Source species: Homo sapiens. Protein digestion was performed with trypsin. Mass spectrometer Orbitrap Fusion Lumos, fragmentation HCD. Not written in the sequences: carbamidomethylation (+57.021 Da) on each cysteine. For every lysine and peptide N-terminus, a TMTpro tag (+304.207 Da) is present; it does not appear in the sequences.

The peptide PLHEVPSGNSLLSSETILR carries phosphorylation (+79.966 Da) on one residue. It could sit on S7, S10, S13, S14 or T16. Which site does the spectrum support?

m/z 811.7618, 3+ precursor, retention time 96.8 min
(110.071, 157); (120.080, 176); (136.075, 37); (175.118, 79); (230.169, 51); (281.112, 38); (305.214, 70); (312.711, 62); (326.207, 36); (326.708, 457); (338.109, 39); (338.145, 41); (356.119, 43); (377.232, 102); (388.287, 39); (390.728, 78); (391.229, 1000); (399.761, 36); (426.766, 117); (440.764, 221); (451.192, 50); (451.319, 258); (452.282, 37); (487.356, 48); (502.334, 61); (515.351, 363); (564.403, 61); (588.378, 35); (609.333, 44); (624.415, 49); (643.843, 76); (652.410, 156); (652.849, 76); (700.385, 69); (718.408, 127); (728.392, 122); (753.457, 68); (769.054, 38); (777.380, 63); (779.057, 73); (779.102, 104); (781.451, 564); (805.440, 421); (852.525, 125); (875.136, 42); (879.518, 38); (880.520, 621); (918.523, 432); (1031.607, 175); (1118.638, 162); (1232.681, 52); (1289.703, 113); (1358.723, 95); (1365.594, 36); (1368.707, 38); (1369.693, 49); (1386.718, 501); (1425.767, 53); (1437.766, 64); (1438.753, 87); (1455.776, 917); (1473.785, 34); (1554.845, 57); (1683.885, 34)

The observation of y10 at 1118.638, y11 at 1232.681 and y12 at 1289.703 is consistent with S7 and inconsistent with S10. Fits S7, not S13: y7 at 805.440, y8 at 918.523 and y9 at 1031.607. Modification at S7 explains y7 at 805.440, y8 at 918.523 and y9 at 1031.607; modification at S14 does not. The peptide is PLHEVPS[Phospho]GNSLLSSETILR; the site is S7.

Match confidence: confident
Fragment matches:
y1 175.118
y4 502.334
y6 718.408
y7 805.440
y8 918.523
y9 1031.607
y10 1118.638
y11 1232.681
y12 1289.703
y14 2+ 777.380
b2 515.351
b3 652.410
b3 2+ 326.708
b4 781.451
b4 2+ 391.229
b5 880.520
b5 2+ 440.764
y13-H3PO4 1358.723
y14-H3PO4 1455.776
y14-H3PO4 2+ 728.392
y15-H3PO4 1554.845
y16-H3PO4 1683.885
b9-H3PO4 2+ 609.333
b10-H3PO4 2+ 652.849
a2 487.356
a3 624.415
a4 753.457
a5 852.525
prec-H3PO4 3+ 779.102
imm(H) 110.071
intact tag 305.214